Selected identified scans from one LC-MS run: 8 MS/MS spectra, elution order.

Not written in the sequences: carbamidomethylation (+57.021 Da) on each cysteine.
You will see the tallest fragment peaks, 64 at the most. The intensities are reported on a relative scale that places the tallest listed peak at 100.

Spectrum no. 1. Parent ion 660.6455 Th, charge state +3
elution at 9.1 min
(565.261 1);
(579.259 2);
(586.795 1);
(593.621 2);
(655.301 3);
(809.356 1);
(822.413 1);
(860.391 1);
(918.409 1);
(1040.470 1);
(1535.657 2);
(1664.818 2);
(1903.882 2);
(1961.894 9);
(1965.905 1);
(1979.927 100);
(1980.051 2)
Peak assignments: y14 at 1664.82, y15^3+ +N at 593.62, b7 at 809.36, b10^2+ +PNH at 579.26, b13 +YTN at 1535.66, b15^2+ +LA at 860.39, p at 1979.93
ID: SNNEHNLPNHYTNLANK
Probability correct: 0.90

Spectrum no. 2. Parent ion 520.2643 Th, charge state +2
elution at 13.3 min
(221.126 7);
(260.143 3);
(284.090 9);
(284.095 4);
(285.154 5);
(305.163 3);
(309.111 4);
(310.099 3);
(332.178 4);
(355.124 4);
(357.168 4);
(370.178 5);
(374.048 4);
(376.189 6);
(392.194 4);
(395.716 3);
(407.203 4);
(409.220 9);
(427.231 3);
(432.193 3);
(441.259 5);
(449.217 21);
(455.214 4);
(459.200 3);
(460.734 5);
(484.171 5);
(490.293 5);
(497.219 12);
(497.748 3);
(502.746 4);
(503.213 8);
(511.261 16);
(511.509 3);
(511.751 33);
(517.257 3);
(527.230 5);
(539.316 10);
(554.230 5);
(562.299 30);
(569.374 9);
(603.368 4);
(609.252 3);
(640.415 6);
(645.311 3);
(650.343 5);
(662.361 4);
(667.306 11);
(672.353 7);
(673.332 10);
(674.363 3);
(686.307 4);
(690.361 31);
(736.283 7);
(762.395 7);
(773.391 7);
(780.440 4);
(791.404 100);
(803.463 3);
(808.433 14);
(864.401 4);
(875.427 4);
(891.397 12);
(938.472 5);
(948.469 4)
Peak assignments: y3 +NMK at 392.19, y4 +G at 449.22, y5 +L at 562.30, y6 +Q at 690.36, y7 +T at 791.40, y8 +F at 938.47, y2-H2O at 260.14, y4-NH3 at 432.19, y6-NH3 at 673.33, y7-H2O at 773.39, y8-H2O^2+ at 460.73, a2 at 221.13, p-H2O^2+ at 511.26, p-NH3^2+ at 511.75, int. LGN at 285.15
ID: TFTQLGNMK
Probability correct: 0.99

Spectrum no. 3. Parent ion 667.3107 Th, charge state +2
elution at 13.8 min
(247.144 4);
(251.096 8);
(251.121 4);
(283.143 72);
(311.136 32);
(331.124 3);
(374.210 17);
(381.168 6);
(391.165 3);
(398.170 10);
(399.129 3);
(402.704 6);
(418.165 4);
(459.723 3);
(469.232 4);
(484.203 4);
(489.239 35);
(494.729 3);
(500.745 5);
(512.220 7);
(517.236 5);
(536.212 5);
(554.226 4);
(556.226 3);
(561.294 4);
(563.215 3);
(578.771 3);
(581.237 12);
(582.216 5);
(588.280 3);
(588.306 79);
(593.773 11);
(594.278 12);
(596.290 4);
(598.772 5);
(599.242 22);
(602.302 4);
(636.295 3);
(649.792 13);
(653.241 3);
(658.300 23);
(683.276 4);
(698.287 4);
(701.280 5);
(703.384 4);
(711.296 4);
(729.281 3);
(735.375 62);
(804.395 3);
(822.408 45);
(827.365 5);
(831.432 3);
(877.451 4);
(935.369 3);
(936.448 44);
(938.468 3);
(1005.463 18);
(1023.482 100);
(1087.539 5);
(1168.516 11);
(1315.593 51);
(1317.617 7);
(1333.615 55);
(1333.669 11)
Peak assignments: y3 +AQR at 374.21, y4 +D at 489.24, y5 +V at 588.31, y6 +F at 735.38, y7 +S at 822.41, y8 +N at 936.45, y9 +S at 1023.48, y10^2+ +Y at 593.77, b2 +FY at 311.14, b3 +S at 398.17, b5 +NS at 599.24, y7-H2O at 804.40, y7-H2O^2+ at 402.70, y8-H2O^2+ at 459.72, y9-H2O at 1005.46, b5-H2O at 581.24, b5-NH3 at 582.22, b6-NH3 at 729.28, b7-H2O at 827.37, a2 at 283.14, p-H2O^2+ at 658.30, p at 1333.62, int. FV at 247.14, y10^2+ isotope at 594.28
ID: FYSNSFVDAQR
Probability correct: 0.99

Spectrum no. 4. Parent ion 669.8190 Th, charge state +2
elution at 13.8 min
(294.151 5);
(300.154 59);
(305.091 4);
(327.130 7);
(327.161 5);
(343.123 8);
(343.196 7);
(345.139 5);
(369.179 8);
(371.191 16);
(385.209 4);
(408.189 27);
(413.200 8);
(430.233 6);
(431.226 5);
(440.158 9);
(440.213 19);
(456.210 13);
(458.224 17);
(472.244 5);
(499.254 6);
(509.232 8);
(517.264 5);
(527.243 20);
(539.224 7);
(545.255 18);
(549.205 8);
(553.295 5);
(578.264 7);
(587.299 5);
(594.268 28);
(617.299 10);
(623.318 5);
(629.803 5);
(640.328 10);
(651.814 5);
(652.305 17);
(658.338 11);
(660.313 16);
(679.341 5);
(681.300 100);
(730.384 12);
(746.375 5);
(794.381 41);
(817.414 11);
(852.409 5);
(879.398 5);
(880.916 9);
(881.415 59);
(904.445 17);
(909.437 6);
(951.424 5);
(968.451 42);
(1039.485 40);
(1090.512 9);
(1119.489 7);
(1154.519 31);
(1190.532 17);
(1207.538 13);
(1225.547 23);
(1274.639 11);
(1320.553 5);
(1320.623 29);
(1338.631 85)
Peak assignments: y3 +NM(+15.99)K at 408.19, y4 +W at 594.27, y5 +S at 681.30, y6 +L at 794.38, y7 +S at 881.42, y8 +S at 968.45, y9 +A at 1039.49, y10 +D at 1154.52, y11 +A at 1225.55, b3 +IAD at 300.15, b4 +A at 371.19, b5 +S at 458.22, b6 +S at 545.26, b7 +L at 658.34, y5-CH4SO at 617.30, y6-CH4SO at 730.38, y7-CH4SO at 817.41, y8-CH4SO at 904.45, y8-NH3 at 951.42, y10-CH4SO at 1090.51, y11-H2O at 1207.54, b5-H2O at 440.21, b6-H2O at 527.24, b7-H2O at 640.33, a4 at 343.20, p at 1338.63, int. ADAS at 345.14
ID: IADASSLSWNM(+15.99)K
Probability correct: 0.99

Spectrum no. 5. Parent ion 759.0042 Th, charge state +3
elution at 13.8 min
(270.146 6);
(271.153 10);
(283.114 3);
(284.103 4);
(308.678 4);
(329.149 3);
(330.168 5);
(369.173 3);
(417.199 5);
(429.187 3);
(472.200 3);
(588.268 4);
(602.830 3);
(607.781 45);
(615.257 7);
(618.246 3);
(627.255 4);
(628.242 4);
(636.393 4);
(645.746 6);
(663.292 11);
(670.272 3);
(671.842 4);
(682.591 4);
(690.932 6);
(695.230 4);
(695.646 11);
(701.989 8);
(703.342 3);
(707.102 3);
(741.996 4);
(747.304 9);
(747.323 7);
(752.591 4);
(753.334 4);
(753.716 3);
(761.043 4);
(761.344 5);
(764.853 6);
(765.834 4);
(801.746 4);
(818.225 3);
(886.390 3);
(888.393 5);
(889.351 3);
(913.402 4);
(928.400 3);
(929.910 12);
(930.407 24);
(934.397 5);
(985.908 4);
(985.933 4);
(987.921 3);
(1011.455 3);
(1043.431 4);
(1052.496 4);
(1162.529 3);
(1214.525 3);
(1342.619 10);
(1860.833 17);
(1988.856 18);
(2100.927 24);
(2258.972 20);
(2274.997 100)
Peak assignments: y10^2+ at 607.78, y11 +Q at 1342.62, y12^2+ +W at 764.85, y14^2+ +EN at 886.39, y15^2+ +S at 929.91, b4 at 417.20, b7 +SEN at 747.32, b18 at 2100.93, y11-NH3^2+ at 663.29, y16-NH3^2+ at 985.91, b3-H2O at 270.15, b6-H2O at 615.26, b9-H2O at 1043.43, p-NH3^3+ at 753.33, p at 2275.00, int. VND at 329.15, int. SLE at 330.17, int. NWQ at 429.19, y15^2+ isotope at 930.41
ID: SSLESENWQPVNDQDHFSR
Probability correct: 0.90

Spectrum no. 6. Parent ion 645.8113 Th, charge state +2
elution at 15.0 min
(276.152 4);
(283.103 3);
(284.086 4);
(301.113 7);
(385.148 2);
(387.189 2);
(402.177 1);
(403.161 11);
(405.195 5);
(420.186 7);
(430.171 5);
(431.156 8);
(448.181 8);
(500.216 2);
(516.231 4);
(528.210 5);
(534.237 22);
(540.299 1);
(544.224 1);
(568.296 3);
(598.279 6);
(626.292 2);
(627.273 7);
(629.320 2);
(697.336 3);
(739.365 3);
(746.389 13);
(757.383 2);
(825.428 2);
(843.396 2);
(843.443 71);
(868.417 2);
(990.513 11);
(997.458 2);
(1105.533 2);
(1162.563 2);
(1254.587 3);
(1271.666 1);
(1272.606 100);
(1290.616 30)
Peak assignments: y2 +EK at 276.15, y3 +E at 405.20, y4 +E at 534.24, y6 +VI at 746.39, y7 +P at 843.44, y8 +F at 990.51, y9 +D at 1105.53, y10 +G at 1162.56, b3 +QGD at 301.11, b4 +F at 448.18, b7 +PVI at 757.38, y3-H2O at 387.19, y4-H2O at 516.23, y7-H2O at 825.43, b3-H2O at 283.10, b3-NH3 at 284.09, b4-H2O at 430.17, b4-NH3 at 431.16, b5-NH3 at 528.21, b6-H2O at 626.29, b6-NH3 at 627.27, b7-H2O at 739.37, b8-H2O at 868.42, b9-H2O at 997.46, a4 at 420.19, p at 1290.62, int. PVIEE at 568.30, int. PVIEEE at 697.34
ID: QGDFPVIEEEK
Probability correct: 0.99

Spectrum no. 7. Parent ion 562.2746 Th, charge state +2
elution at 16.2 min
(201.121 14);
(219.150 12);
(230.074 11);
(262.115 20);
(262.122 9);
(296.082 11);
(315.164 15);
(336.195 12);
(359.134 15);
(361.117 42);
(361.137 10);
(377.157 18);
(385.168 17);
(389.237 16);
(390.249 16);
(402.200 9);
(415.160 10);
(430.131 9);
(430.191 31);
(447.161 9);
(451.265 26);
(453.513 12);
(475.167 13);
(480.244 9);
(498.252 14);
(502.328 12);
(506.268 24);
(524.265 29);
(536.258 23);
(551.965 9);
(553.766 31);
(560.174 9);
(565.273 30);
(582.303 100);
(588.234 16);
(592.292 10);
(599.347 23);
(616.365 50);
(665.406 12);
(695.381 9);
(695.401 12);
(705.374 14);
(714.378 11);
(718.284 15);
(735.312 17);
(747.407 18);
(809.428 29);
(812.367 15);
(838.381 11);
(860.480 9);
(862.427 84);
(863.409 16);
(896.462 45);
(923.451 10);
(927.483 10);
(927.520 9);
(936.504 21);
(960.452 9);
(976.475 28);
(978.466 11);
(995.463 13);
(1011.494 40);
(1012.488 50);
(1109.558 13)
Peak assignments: y3 +LEK at 389.24, y4 +I at 502.33, y5 +N at 616.37, y6 +M at 747.41, y7 +D at 862.43, y8 +N at 976.48, b2 +FN at 262.12, b6 at 735.31, y5-NH3 at 599.35, b3-H2O at 359.13, b6-NH3 at 718.28, p-NH3^2+ at 553.77, int. NDM at 361.12
ID: FNDMNILEK
Probability correct: 0.99

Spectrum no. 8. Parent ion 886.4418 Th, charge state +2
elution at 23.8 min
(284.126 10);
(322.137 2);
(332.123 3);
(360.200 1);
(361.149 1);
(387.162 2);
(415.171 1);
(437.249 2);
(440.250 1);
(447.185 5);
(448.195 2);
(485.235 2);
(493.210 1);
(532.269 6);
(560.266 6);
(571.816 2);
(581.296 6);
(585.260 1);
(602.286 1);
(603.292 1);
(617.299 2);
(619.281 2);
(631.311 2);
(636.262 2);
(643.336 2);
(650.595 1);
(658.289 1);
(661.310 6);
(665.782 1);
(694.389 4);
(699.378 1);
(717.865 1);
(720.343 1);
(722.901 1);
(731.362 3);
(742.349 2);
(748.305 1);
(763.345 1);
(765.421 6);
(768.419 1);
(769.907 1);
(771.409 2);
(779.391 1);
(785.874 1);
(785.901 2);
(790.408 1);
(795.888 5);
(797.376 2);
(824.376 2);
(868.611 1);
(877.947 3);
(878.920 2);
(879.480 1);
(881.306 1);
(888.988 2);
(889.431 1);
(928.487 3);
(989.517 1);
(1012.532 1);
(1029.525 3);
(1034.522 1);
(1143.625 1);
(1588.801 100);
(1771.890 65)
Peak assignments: y5 at 619.28, y10 at 1143.63, b3 +HNY at 415.17, b6 +VDI at 742.35, y9-H2O at 1012.53, p-NH3^2+ at 877.95, p at 1771.89
ID: HNYVDILQGIEDDLK
Probability correct: 0.90

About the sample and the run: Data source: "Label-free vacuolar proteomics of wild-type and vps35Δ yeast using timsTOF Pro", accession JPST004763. The analysed material came from Saccharomyces cerevisiae. The sample: strain: BY4741; material: isolated vacuoles; genotype: vps35 deletion; time: stationary phase. The proteins underwent trypsin digestion. Mass spectrometer: timsTOF Pro.